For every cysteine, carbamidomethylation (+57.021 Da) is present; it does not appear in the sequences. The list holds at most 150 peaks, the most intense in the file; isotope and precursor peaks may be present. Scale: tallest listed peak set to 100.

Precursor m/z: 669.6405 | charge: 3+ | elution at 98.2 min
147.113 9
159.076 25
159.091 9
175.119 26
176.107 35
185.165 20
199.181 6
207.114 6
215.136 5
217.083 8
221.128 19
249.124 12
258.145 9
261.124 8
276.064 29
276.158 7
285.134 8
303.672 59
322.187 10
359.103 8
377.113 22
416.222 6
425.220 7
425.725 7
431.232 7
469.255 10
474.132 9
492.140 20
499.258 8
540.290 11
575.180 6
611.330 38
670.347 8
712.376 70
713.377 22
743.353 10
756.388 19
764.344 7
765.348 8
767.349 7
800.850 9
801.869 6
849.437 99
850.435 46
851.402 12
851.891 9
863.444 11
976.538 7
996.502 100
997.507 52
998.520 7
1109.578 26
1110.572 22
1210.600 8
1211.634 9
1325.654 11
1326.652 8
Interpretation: SAFTDCDTLFHTAAFFR
ID confidence: 99%
Molecular formula: C91H127N23O27S; Theoretical neutral mass: 2005.8992 Da; Precursor mass error: +0.2 ppm; Share of listed intensity explained: 70%; Bond coverage: 13 of 16; Protein match: NAD-dependent epimerase/dehydratase domain-containing protein (SMU_383c, Q8DVT4); Residues: 73-89; Protein's organism: Streptococcus mutans
Explained peaks: 159.076 b(2); 175.119 y(1); 217.083 int(TD); 221.128 int(FT-CO); 249.124 int(FT); 276.064 int(DC); 285.134 int(FH); 322.187 y(2); 359.103 int(TDC-H2O); 377.113 int(TDC); 416.222 y(7)-H2O²⁺; 425.220 y(7)²⁺; 425.725 y(7)²⁺ isotope; 469.255 y(3); 492.140 int(TDCD); 540.290 y(4); 611.330 y(5); 712.376 y(6); 713.377 y(6) isotope; 743.353 y(12)²⁺; 800.850 y(13)²⁺; 849.437 y(7); 850.435 y(7) isotope; 996.502 y(8); 997.507 y(8) isotope; 1109.578 y(9); 1110.572 y(9) isotope; 1325.654 y(11); 1326.652 y(11) isotope

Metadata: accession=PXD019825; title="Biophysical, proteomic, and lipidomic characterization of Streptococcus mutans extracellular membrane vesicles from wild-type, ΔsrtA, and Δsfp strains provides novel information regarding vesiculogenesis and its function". The sample analysed here came from Streptococcus mutans serotype C. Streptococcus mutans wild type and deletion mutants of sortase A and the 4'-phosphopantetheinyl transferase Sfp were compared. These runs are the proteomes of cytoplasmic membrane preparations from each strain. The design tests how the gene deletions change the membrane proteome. Conditions of this sample: material: cytoplasmic membrane; medium: Terleckyj defined medium; genotype: wild type. Digest: trypsin. Instrument = Q Exactive HF.